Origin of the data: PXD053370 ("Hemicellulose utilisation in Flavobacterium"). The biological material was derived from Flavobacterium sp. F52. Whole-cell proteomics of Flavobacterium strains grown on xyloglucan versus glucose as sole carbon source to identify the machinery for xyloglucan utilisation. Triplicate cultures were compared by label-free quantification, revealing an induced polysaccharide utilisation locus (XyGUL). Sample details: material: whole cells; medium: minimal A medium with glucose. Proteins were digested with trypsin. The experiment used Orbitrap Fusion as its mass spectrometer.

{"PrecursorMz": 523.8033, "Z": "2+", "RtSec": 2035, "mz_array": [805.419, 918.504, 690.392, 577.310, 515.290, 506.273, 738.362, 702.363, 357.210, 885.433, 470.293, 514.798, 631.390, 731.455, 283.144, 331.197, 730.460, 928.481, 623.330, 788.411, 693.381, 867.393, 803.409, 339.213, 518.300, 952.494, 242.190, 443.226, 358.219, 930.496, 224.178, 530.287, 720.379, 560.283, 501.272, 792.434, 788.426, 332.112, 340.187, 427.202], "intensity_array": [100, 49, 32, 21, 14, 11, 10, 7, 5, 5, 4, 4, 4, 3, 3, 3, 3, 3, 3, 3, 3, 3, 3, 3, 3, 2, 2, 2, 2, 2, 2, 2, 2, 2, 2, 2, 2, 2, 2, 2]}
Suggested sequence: KIDLASLMR
P(correct): 99%
PTMs: none | Elemental formula: C45H83N13O13S | Monoisotopic mass: 1045.5954 Da | Mass error: -3.2 ppm | Intensity explained: 75% | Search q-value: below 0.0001 | Source protein: 3-deoxy-manno-octulosonate cytidylyltransferase (kdsB, A0A444VX26) | Location: 121-129
Ions assigned: b2-H2O (224.178) | b3-NH3 (340.187) | b3 (357.210) | b4 (470.293) | y4 (506.273) | precursor-H2O++ (514.798) | precursor-NH3++ (515.290) | y5-NH3 (560.283) | y5 (577.310) | y6 (690.392) | y7 (805.419) | y8 (918.504)